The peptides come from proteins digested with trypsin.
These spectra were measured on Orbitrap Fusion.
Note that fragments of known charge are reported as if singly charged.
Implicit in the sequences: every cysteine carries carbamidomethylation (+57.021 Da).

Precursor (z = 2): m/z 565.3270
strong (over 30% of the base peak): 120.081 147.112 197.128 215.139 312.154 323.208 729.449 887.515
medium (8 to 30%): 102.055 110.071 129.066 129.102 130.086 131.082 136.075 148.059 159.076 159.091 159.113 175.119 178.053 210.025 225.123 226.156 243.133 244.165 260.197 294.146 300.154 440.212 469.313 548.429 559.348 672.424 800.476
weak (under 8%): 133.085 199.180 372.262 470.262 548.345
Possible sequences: {"ELSAGLAEVIK": "99%"}
Modifications: none
Formula: C50H88N12O17
Precursor error: +0.4 ppm
Intensity explained: 59%
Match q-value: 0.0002
Ions assigned: 102.055 -> a1+, 129.066 -> int. AG, 129.102 -> y1-H2O+, 130.086 -> y1-NH3+, 131.082 -> int. SA-CO, 147.112 -> y1+, 159.076 -> int. SA, 215.139 -> a2+, 225.123 -> b2-H2O+, 243.133 -> b2+, 260.197 -> y2+, 300.154 -> int. AEV, 312.154 -> b3-H2O+, 440.212 -> b5-H2O+, 559.348 -> y5+, 672.424 -> y6+, 729.449 -> y7+, 800.476 -> y8+, 887.515 -> y9+